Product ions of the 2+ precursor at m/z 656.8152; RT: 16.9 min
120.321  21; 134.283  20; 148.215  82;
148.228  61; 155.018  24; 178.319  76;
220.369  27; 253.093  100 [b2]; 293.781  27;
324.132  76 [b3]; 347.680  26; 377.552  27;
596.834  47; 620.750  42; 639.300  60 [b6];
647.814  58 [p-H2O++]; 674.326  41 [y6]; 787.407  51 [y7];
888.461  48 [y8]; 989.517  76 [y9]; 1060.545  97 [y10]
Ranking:
- DHATTLSNPNSR, probability 90%
Modified residues: none | Molecular formula: C52H85N19O21 | Precursor mass error: -0.7 ppm | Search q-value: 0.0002 | Observed mass: 1311.616 Da | Order not shown by the fragments: D1-H2, S7-R12

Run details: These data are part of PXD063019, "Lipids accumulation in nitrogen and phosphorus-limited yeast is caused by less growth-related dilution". Species in the dataset: Yarrowia lipolytica and Rhodotorula toruloides. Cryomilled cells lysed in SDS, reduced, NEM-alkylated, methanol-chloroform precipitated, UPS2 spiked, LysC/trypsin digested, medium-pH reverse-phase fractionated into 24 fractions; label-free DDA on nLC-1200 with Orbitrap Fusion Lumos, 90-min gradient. Recorded for this sample: strain: IFO0880; material: cells; method: label-free data-dependent acquisition, Orbitrap Fusion Lumos. Digestion was done with trypsin. Fragmentation: HCD.